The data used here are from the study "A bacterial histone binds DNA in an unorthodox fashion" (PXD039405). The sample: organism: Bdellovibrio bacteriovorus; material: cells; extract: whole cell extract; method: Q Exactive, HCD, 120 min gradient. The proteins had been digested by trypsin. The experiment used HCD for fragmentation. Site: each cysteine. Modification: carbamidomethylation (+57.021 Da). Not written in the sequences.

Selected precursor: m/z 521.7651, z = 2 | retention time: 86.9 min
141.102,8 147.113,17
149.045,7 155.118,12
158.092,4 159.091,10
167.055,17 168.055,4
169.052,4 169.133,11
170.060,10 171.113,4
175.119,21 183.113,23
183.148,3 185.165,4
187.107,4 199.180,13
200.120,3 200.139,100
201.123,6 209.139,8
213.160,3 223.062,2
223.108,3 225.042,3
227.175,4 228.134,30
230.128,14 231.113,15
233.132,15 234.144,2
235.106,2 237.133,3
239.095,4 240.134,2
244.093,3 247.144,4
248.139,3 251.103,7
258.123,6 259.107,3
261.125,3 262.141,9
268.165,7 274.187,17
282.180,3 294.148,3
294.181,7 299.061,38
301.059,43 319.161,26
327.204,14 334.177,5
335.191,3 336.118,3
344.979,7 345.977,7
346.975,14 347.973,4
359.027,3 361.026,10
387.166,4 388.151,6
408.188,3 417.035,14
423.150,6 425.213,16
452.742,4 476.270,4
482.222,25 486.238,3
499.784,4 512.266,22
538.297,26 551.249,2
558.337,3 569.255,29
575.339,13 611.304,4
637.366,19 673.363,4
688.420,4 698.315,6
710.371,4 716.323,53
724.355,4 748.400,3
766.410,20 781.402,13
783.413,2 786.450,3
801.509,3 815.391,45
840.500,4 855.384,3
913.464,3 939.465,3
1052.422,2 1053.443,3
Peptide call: NLVFSYGDK
Posterior probability: 99%
Next best: none in contention
PTMs: none | Calculated mass: 1041.5131 Da | Intensity explained: 36% | Bonds covered: 7 of 8 | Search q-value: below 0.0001 | Source protein: Phosphate import ATP-binding protein PstB (pstB, Q6MMH0) | Protein positions: 11-19 | Precursor neutral mass: 1041.516 Da | Stretches of unproven order: N1-L2
Interpreted peaks: 147.113 (y1), 200.139 (a2), 228.134 (b2), 262.141 (y2), 319.161 (y3), 327.204 (b3), 334.177 (int(VFS)), 336.118 (int(YGD)), 423.150 (int(SYGD)), 482.222 (y4), 551.249 (y5-H2O), 569.255 (y5), 698.315 (y6-H2O), 716.323 (y6), 815.391 (y7)